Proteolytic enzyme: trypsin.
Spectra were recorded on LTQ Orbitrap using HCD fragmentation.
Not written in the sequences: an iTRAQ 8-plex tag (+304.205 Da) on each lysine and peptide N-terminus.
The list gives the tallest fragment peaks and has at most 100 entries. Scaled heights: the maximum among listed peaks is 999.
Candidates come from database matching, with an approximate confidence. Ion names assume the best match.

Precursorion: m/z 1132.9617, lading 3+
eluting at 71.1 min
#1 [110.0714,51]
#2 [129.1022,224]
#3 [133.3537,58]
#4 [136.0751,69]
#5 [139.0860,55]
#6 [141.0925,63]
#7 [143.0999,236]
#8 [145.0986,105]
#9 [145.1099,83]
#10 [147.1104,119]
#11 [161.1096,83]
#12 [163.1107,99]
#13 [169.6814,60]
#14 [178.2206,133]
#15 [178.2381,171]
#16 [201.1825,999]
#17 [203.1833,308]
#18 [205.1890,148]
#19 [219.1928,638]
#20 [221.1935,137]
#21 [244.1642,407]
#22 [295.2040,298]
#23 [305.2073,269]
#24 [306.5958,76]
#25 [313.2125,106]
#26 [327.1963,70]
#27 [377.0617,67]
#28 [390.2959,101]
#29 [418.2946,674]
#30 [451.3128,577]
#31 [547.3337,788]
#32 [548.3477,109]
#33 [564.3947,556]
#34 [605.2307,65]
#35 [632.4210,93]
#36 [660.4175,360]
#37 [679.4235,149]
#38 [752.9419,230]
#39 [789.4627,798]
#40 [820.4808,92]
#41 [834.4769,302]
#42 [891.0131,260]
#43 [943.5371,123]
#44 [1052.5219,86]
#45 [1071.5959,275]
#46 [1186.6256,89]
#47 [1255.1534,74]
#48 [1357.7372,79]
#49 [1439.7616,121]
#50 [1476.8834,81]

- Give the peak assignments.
  y1 +K (451.3128), y2 +L (564.3947), y3 +D (679.4235), y7 (1071.5959), y8 +D (1186.6256), b1 +L (418.2946), b2 +Q(deam) (547.3337), b3 +L (660.4175), b4 +E (789.4627), b6 +PG (943.5371), b8(2+) +KE (752.9419), b9(2+) +Y (834.4769), b10(2+) +L (891.0131), y11-64 (1439.7616), a1 (390.2959), a3 (632.4210), immonium Y (136.0751)

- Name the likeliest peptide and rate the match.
  LQ(deam)LEPGKEYLIM(ox)GLDGATYDLK (very strong, 99%)

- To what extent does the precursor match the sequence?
  From the calculated m/z, 1132.9628, an error of -1.0 ppm follows.

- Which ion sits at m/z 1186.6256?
  That's y8 at m/z 1186.6256, in other words the last 8 residues (DGATYDLK), charge 1+.

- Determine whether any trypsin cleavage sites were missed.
  Yes, 1; the enzyme did not cut after K7.

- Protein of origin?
  Complement C4 (C4, P01030), residues 1672 to 1693 (shared; other genes: 1).